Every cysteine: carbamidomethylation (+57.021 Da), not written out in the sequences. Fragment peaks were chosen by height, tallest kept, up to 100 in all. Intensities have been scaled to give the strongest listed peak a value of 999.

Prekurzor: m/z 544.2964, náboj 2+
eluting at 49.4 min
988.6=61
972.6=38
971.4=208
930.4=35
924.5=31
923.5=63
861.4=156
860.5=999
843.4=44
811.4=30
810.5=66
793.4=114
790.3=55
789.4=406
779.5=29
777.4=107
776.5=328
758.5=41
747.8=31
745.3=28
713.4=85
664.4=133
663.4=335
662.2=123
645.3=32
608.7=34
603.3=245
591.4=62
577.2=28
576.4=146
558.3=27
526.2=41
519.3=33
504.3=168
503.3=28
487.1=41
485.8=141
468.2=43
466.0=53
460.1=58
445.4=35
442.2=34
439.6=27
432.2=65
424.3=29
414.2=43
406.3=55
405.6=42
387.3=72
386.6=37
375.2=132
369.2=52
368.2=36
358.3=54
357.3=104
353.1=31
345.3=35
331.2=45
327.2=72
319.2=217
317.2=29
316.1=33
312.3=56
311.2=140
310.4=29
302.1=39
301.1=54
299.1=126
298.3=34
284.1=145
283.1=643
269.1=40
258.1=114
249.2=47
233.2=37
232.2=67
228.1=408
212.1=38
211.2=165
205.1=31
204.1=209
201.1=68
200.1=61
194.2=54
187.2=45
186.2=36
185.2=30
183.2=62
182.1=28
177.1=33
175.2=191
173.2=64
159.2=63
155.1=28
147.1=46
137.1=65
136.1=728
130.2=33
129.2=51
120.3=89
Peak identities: 175.2 is y1, 375.2 is y3, 504.3 is y4, 603.3 is y5, 789.4 is y6, 860.5 is y7, 228.1 is b2, 299.1 is b3, 713.4 is b6, 843.4 is y7-NH3, 971.4 is y8-NH3, 485.8 is y8-H2O²⁺, 211.2 is b2-NH3, 468.2 is b4-NH3, 200.1 is a2, 159.2 is immonium W, 790.3 is y6+i, 861.4 is y7+i, 972.6 is y8-NH3+i
Possible identities:
* VQAWVESLR - confident
Theoretical neutral mass: 1086.5822 Da | Mass error: -3.6 ppm | Bonds covered: 6 of 8 | Source protein: Large ribosomal subunit protein uL4m (MRPL4, Q9BYD3) | Location: 62-70 | Neutral mass: 1086.578 Da

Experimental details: The origin of the sample is Homo sapiens. Experimental condition: run type: fraction series; strain: HCCLM3; material: cultured cells; health: hepatocellular carcinoma; medium: DMEM with 10% fetal bovine serum; extract: whole-cell lysate tryptic peptides, high-pH reversed-phase fractionated; fraction: 5. Enzyme: trypsin. Fragmentation was carried out by HCD, with Q Exactive HF as the instrument. Fragment tolerance: 0.5 m/z.